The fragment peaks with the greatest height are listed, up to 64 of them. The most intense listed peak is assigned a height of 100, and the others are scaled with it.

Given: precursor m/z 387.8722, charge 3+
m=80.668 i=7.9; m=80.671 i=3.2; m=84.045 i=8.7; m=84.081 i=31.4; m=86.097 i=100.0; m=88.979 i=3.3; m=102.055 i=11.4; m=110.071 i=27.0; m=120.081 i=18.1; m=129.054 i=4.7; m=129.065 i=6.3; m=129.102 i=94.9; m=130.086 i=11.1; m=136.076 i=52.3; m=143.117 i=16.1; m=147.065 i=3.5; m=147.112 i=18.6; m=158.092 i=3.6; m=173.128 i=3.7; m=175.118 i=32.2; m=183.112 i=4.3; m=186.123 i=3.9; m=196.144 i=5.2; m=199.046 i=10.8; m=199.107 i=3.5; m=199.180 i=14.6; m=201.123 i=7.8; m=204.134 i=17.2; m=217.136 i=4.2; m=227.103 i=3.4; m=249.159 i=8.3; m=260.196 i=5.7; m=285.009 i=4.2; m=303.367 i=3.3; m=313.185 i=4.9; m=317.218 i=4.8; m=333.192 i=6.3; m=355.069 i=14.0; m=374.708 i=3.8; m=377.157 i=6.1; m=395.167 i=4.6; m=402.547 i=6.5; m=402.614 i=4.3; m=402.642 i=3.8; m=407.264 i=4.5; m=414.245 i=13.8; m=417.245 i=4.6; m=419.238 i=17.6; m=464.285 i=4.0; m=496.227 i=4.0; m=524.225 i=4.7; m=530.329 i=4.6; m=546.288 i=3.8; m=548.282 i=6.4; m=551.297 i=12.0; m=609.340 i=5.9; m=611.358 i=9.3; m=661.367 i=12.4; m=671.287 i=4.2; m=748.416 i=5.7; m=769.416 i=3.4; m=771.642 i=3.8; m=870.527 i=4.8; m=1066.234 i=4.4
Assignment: GVEQHFFLGK (99%)
Molecular formula: C55H80N14O14
Mass error: -2.6 ppm
Intensity explained: 51%
Bonds covered: 6 of 9
From protein: acid phosphatase (G4VLJ3)
Protein's organism: Schistosoma mansoni
Precursor neutral mass: 1160.595 Da
What each peak is: imm(E-18) 84.045; imm(K-17) 84.081; imm(L/I) 86.097; imm(E) 102.055; imm(H) 110.071; imm(F) 120.081; a2 129.102; y1-17 130.086; y1 147.112; y2-18 186.123; y2 204.134; y3 317.218; y6^2 374.708; int EQH-18 377.157; int EQH 395.167; y4 464.285; y5 611.358; y6 748.416

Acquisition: Sample species: Schistosoma mansoni. Proteolysis: trypsin. Acquisition was done on Q Exactive HF.